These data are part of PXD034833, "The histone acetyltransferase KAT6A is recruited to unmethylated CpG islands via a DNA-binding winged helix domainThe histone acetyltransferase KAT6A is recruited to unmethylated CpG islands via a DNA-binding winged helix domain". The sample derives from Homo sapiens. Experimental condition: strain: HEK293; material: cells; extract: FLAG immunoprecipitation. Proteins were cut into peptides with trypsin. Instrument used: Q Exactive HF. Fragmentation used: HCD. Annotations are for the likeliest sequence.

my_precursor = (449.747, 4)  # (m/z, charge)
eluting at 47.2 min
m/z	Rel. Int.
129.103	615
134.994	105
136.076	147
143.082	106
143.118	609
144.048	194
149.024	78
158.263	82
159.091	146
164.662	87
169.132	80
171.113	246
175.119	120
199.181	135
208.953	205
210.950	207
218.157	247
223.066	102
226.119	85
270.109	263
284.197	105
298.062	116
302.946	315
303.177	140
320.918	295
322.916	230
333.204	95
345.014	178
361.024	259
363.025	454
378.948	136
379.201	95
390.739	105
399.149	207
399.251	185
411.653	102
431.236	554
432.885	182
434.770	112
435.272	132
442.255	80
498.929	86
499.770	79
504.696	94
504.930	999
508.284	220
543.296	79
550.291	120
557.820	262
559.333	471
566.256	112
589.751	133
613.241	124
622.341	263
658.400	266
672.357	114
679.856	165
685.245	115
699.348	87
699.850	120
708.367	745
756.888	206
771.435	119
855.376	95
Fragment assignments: 143.082 (int(AA)) | 143.118 (a_2+) | 171.113 (b_2+) | 175.119 (y_1+) | 270.109 (int(PGD)) | 284.197 (b_3+) | 303.177 (y_3+) | 378.948 (y_15++++) | 379.201 (y_15++++ M+1) | 399.149 (int(PGDE)) | 431.236 (y_5+) | 442.255 (y_9-NH3++) | 499.770 (y_10-NH3++) | 504.930 (y_15+++) | 508.284 (y_10++) | 557.820 (y_11++) | 559.333 (y_6+) | 622.341 (y_12++) | 658.400 (y_7+) | 679.856 (y_13++) | 699.850 (y_14-NH3++) | 708.367 (y_14++) | 756.888 (y_15++)
Proposed peptide: LGLPGDEVDNKVKGAAGR
Estimated probability: 99%
Mods: none
Explained intensity: 50%
Bonds covered: 12 of 17
Source protein: DNA-dependent protein kinase catalytic subunit (PRKDC, P78527)
Residues: 2705-2722
Species: Homo sapiens
Precursor neutral mass: 1794.959 Da
Order not fixed by the main ion series: L1-G2, D9-K11, G14-A15, A16-G17